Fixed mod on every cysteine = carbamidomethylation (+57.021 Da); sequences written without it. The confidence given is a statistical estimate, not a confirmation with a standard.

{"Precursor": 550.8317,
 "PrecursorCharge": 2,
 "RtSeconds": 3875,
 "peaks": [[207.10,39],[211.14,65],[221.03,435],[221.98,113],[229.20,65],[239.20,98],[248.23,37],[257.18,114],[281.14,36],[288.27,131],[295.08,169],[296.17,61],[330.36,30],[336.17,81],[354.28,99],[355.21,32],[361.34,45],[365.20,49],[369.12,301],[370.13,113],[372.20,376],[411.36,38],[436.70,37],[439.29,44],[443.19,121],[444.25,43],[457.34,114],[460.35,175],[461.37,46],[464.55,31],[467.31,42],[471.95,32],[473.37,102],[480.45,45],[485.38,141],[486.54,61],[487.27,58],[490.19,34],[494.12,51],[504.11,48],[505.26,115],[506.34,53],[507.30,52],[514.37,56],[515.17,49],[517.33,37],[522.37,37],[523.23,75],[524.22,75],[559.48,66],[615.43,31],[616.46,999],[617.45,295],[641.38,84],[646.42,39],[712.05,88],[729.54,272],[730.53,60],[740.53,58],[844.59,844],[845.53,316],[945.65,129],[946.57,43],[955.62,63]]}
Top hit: [Acetyl]-LTDIGVVLTK (very likely, 85%)
PTMs: acetylation on the N-terminus | Chemical formula: C50H89N11O16 | Theoretical neutral mass: 1099.6489 Da | Matched intensity: 62% | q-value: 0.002
Fragment assignments: 229.20 a2; 239.20 b2-H2O; 248.23 y2; 257.18 b2; 354.28 b3-H2O; 361.34 y3; 372.20 b3; 457.34 a4; 460.35 y4; 461.37 y4 isotope; 467.31 b4-H2O; 473.37 y9^2; 485.38 b4; 486.54 b4 isotope; 514.37 a5; 559.48 y5; 616.46 y6; 617.45 y6 isotope; 641.38 b6; 729.54 y7; 730.53 y7 isotope; 740.53 b7; 844.59 y8; 845.53 y8 isotope; 945.65 y9; 946.57 y9 isotope

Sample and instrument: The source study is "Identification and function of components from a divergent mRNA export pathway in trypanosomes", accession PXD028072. The sample material stems from Trypanosoma cruzi Dm28c. Recorded for this sample: strain: Dm28c; genotype: wild type. Proteins were subjected to digestion with trypsin. Data were collected on LTQ Orbitrap XL ETD. MS2 resolution: low (0.5 m/z tolerance).